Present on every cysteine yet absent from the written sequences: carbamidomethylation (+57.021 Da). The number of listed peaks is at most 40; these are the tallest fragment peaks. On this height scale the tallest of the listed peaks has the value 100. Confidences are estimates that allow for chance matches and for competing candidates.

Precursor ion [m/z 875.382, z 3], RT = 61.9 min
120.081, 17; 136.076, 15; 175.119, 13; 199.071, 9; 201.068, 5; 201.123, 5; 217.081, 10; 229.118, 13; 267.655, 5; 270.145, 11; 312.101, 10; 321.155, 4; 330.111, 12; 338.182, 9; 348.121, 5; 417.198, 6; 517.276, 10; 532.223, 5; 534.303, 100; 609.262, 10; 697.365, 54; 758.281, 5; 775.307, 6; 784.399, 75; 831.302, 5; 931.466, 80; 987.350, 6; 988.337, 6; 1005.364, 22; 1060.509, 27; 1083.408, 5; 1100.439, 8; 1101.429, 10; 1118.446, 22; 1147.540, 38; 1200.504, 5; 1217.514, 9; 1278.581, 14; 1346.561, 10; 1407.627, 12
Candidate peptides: {"SSLEDNEDDIVEMSEFSYPVYR": "very strong"}
Modifications: none
Elemental formula: C113H166N26O44S
Calculated mass: 2623.1272 Da
Protein's organism: Homo sapiens
Precursor neutral mass: 2623.124 Da
Peak labels:
m/z 175.119: y1 +R
m/z 338.182: y2 +Y
m/z 534.303: y4 +PV
m/z 267.655: y4++
m/z 697.365: y5 +Y
m/z 784.399: y6 +S
m/z 931.466: y7 +F
m/z 1060.509: y8 +E
m/z 1147.540: y9 +S
m/z 1278.581: y10 +M
m/z 1407.627: y11 +E
m/z 417.198: b4
m/z 532.223: b5 +D
m/z 775.307: b7 +NE
m/z 1005.364: b9 +DD
m/z 1118.446: b10 +I
m/z 1217.514: b11 +V
m/z 1346.561: b12 +E
m/z 321.155: y2-NH3
m/z 517.276: y4-NH3
m/z 270.145: b3-H2O
m/z 758.281: b7-NH3
m/z 987.350: b9-H2O
m/z 988.337: b9-NH3
m/z 1100.439: b10-H2O
m/z 1101.429: b10-NH3
m/z 199.071: internal-SE-H2O
m/z 201.123: internal-SL
m/z 217.081: internal-SE
m/z 229.118: internal-DI
m/z 330.111: internal-EMS-H2O
m/z 348.121: internal-EMS
m/z 120.081: imm(F)
m/z 136.076: imm(Y)

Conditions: The sample comes from Homo sapiens. Cleavage enzyme: trypsin. Precursors were fragmented using HCD.